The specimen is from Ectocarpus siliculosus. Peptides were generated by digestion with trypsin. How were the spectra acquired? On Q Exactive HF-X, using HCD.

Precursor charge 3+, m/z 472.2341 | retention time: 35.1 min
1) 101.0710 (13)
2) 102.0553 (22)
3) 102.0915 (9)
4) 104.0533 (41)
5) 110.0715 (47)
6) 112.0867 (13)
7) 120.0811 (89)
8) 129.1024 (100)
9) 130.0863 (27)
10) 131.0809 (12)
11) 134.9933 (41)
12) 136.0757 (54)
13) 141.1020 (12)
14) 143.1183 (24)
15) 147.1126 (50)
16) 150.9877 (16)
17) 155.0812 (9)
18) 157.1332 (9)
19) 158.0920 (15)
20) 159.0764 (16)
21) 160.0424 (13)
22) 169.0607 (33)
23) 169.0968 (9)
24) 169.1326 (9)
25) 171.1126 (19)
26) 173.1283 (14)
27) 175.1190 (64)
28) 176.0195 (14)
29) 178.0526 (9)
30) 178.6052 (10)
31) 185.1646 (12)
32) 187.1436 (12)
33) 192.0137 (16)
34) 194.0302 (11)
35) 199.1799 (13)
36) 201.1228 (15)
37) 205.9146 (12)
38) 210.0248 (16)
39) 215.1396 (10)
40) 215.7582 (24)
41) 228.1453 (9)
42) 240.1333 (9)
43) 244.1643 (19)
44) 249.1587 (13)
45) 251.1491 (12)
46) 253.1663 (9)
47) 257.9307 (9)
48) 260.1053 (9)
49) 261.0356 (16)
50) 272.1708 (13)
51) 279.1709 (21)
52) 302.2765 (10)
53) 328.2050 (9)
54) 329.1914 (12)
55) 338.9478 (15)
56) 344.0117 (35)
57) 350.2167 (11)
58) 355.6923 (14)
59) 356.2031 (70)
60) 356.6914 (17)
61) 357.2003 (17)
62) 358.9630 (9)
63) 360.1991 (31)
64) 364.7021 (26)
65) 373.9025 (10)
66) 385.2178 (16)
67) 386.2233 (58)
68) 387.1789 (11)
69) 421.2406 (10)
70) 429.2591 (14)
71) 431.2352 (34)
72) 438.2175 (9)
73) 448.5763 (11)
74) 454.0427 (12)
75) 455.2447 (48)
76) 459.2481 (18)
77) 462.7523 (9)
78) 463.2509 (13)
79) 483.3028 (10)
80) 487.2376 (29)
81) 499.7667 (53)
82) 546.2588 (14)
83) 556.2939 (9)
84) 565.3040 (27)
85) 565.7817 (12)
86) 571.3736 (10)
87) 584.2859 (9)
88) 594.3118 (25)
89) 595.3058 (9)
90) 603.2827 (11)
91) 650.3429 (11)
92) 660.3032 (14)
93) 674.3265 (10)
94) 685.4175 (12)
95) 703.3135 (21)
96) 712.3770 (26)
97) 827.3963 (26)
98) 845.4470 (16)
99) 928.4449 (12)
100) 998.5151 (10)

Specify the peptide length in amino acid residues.
11 residues.

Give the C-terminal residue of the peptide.
K, lysine.

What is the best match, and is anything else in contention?
RAQMTDFDRFK - 99%

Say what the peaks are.
  101.0710 Q immonium
  104.0533 M immonium
  112.0867 R-NH3 immonium
  120.0811 F immonium
  129.1024 y1-H2O
  130.0863 y1-NH3
  147.1126 y1
  178.6052 b3++
  228.1453 b2
  328.2050 a3
  356.2031 b3
  356.6914 y5++
  459.2481 a4
  487.2376 b4
  565.3040 y4
  703.3135 b6
  712.3770 y5
  827.3963 y6
  928.4449 y7
Probably co-isolated: LLHFNEGGDAGQR (3+, m/z 471.90): y1 175.1190, y3 360.1991, y4 431.2352, y5 546.2588, y6 603.2827, y7 660.3032